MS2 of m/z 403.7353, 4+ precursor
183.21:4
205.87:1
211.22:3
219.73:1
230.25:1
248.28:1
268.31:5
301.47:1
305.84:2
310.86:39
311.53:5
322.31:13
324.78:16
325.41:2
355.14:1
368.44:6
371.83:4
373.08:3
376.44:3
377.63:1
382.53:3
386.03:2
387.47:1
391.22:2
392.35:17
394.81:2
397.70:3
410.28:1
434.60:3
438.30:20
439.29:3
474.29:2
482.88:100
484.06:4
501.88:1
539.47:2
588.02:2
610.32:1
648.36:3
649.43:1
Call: [+229.1629]-AHPLPPC[+57.0215]PHK[+229.1629]
Confidence in the match: firm
Calculated mass: 1610.9121 Da; Precursor mass error: -0.0 ppm; Share of listed intensity explained: 65%; Bonds covered: 5 of 9; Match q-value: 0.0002; Taxon: Paratrimastix pyriformis
Ion assignments:
482.88 → y6++
438.30 → b2
392.35 → y8+++
324.78 → b4++
322.31 → y6+++
268.31 → b3++
434.60 → y5++
376.44 → y1
648.36 → b4
439.29 → b2 M+1
649.43 → b4 M+1

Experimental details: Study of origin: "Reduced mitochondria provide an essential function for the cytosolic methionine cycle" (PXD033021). The analysed material came from Paratrimastix pyriformis. Recorded for this sample: material: cells; tmt channels: differential centrifugation subcellular fractions (LOPIT). The protein sample was treated with trypsin for digestion. The instrument was Orbitrap Fusion, and the fragmentation method was CID. Fragment tolerance: 0.5 m/z.